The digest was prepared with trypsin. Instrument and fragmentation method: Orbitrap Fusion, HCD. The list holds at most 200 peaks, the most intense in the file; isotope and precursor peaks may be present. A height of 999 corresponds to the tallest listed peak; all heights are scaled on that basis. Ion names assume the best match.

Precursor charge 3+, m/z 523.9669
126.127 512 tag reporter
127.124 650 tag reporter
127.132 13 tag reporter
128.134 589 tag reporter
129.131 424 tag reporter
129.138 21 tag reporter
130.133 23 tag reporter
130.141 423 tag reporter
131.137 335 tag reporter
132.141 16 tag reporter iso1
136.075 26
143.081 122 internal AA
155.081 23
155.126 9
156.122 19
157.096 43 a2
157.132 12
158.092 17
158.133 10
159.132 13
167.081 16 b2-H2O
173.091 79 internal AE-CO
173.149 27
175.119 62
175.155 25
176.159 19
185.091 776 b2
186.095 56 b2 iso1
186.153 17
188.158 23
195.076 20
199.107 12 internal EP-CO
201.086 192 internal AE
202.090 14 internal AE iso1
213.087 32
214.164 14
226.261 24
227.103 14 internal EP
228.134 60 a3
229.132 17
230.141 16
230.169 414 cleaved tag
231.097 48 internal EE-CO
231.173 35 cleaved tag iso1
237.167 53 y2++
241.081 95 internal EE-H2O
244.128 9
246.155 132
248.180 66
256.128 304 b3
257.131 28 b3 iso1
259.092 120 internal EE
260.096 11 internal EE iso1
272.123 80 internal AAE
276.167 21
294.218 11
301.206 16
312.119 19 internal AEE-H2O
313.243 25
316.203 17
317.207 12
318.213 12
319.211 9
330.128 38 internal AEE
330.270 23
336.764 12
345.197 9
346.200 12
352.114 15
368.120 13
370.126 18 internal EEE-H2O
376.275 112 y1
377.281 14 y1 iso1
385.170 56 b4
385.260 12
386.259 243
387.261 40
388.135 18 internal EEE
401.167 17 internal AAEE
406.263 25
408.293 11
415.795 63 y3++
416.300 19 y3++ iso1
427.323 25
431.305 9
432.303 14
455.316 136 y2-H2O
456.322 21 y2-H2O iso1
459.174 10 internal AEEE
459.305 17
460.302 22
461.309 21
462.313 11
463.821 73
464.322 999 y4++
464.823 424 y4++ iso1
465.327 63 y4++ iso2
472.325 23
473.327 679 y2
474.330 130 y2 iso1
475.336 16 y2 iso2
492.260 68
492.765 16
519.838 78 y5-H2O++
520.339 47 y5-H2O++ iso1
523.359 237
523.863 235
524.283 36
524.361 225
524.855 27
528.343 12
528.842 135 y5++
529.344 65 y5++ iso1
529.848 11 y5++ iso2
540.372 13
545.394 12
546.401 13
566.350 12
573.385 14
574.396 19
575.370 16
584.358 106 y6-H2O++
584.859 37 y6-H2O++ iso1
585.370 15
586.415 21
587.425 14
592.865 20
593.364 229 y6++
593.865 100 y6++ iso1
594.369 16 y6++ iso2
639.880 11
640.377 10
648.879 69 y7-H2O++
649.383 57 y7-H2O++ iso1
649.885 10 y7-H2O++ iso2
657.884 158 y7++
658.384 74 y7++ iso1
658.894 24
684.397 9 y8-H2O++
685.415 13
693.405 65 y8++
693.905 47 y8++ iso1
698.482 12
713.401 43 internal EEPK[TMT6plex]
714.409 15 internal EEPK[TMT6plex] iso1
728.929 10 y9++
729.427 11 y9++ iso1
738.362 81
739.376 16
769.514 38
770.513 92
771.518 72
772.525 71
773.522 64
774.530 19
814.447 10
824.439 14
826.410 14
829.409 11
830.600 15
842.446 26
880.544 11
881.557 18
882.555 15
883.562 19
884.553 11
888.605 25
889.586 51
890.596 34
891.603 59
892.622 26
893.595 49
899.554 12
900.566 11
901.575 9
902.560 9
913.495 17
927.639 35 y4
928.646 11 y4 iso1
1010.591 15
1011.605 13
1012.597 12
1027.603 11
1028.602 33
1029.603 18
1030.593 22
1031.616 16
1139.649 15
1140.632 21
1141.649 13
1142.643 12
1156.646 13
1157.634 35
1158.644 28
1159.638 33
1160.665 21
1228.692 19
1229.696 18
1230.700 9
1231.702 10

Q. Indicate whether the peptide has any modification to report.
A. Yes. What should be reported: acetylation on the N-terminus, a TMT 6/10/11-plex tag on K8 and a TMT 6/10/11-plex tag on K10.

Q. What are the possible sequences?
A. [Acetyl]-AAAEEEPK[TMT6plex]PK[TMT6plex], 99%

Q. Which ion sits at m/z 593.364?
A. Assignment for m/z 593.364: y6++, i.e. the last 6 residues (EEPKPK), charge 2+.

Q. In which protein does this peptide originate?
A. Adenosine kinase (ADK, P55263), residues 2 to 11.

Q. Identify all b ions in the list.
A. b2, b3 and b4.